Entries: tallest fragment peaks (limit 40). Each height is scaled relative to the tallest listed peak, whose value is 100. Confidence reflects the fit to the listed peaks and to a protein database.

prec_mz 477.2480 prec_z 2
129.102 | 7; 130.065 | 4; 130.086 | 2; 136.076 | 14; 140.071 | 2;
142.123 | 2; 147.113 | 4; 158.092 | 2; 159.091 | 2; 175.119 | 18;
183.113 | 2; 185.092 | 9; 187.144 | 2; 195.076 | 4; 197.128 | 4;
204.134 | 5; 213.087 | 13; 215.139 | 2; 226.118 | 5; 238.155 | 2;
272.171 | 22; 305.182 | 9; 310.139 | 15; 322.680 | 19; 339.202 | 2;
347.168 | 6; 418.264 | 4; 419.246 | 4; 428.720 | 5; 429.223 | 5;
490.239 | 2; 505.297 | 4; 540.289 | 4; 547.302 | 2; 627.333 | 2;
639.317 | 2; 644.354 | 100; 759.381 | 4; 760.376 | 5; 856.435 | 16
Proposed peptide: PPDPQLMR, probability 0.99
Modifications: none
Explained intensity: 64%
Bonds covered: 6 of 7
Species: Homo sapiens
Order not shown by the fragments: L6-M7
Identified fragments: [(158.092, "y1-NH3"), (175.119, "y1"), (185.092, "internal-PD-CO"), (213.087, "internal-PD"), (226.118, "internal-PQ"), (310.139, "b3"), (322.680, "y5^2+"), (339.202, "internal-PQL"), (419.246, "y3"), (428.720, "y7^2+"), (547.302, "y4"), (627.333, "y5-NH3"), (644.354, "y5"), (759.381, "y6"), (856.435, "y7")]

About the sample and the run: Sample source (organism): Homo sapiens. Fragmentation used: HCD.